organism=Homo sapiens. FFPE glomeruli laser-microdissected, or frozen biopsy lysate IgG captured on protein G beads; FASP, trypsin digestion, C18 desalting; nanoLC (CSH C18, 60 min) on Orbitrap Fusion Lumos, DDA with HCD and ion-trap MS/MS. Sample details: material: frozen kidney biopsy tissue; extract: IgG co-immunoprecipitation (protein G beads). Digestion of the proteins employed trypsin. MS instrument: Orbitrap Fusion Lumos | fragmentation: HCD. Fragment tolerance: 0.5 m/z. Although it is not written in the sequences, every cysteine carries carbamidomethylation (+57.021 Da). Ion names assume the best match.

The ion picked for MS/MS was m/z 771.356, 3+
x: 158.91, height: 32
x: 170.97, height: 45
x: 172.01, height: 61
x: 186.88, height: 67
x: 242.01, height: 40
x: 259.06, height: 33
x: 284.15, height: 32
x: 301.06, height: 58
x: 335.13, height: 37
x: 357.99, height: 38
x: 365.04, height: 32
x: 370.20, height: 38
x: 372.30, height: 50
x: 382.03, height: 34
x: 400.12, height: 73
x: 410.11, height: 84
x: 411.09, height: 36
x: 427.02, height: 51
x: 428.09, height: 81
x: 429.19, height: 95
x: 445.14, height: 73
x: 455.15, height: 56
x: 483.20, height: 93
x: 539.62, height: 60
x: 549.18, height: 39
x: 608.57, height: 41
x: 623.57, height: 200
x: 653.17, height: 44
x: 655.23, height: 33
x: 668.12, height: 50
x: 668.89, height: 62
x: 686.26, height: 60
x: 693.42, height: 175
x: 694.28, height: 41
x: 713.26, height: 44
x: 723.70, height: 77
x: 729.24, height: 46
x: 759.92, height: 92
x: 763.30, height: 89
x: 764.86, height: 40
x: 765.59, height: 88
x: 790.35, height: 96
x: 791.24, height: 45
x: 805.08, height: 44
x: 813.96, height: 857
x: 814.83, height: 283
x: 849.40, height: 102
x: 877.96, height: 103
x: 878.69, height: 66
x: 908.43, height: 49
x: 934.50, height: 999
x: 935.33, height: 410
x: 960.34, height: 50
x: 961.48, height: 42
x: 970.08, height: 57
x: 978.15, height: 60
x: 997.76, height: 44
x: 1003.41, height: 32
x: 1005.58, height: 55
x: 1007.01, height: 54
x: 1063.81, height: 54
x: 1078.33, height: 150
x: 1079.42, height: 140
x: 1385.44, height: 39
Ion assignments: 372.30 [y4] | 429.19 [y5 +G] | 908.43 [y10] | 483.20 [y11^2+ +G] | 1078.33 [y12 +P(ox)] | 1385.44 [y15 +P(ox)GH] | 693.42 [y15^2+] | 813.96 [y18^2+ +P(ox)GA] | 849.40 [y19^2+ +A] | 877.96 [y20^2+ +G] | 934.50 [y21^2+ +P(ox)] | 623.57 [y21^3+] | 978.15 [y22^2+ +S] | 301.06 [b3 +GEN] | 357.99 [b4 +G] | 445.14 [b5 +S] | 686.26 [b8 +P(ox)GA] | 549.18 [b13^2+] | 427.02 [b5-H2O] | 428.09 [b5-NH3] | 668.12 [b8-H2O] | 158.91 [a2] | 765.59 [prec-H2O^3+]
Candidate: GENGSP(ox)GAP(ox)GAP(ox)GHP(ox)GPP(ox)GP(ox)VGPAGK
ID confidence: tentative, 45%
Close rivals: GENGSP(ox)GAP(ox)GAP(ox)GHP(ox)GP(ox)P(ox)GPVGPAGK, doubtful, 25%; another sequence or form, doubtful, 30%
The fragments leave the site open.
Measured neutral mass: 2311.046 Da